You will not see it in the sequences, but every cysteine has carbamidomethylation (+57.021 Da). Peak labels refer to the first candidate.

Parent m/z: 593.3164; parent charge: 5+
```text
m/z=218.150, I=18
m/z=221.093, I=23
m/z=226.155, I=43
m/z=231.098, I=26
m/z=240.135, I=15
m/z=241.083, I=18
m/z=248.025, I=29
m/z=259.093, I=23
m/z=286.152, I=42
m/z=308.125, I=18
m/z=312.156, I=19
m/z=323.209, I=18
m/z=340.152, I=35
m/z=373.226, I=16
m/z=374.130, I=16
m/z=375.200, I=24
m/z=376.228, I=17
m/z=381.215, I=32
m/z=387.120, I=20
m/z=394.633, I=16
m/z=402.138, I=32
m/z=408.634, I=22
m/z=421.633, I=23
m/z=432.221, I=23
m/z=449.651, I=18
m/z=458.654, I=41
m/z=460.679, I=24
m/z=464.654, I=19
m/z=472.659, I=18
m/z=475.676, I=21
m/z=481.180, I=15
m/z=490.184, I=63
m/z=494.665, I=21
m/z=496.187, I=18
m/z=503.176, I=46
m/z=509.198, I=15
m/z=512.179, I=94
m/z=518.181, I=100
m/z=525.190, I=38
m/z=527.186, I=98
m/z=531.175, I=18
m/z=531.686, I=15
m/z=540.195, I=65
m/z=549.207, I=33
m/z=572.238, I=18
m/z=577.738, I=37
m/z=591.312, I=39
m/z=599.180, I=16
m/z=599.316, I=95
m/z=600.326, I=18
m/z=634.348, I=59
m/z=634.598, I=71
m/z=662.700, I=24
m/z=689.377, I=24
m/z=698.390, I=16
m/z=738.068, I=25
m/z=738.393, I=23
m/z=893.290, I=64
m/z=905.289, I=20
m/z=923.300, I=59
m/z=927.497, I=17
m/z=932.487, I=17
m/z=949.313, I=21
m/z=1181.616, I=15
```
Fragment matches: y3 +PTR 373.23, y5 +PE 599.32, y7+++ +EK 286.15, y10 +PVE 1181.62, y10++ 591.31, y12++ +PV 689.38, y18+++ 662.70, y20+++ +PE 738.07, b2 +EE 259.09, b2-H2O 241.08, b3-H2O 340.15, a2 231.10
Peptide call: EEVAPPKPEPASQPKPVPVEEKPEPTR
Estimated confidence: 0.90
Could also be: n/a
PTMs: none; Molecular formula: C132H212N34O43; Monoisotopic mass: 2961.5448 Da; Error: +0.3 ppm; Intensity explained: 19%; Backbone bonds with an ion: 8 of 26; Observed mass: 2961.546 Da; Order taken from the database: V3-K7, P8-E9, P10-K15, P16-V17, P18-E20, E21-K22, P23-E24, P25-R27

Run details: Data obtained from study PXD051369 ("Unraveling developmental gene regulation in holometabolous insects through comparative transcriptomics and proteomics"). Taxonomy: Bombyx mori. Experimental condition: material: whole animal; time: pupa, day 3 post-pupation; stage: pupa. Proteolysis: trypsin. Precursors were fragmented using HCD; instrument: Orbitrap Exploris 480.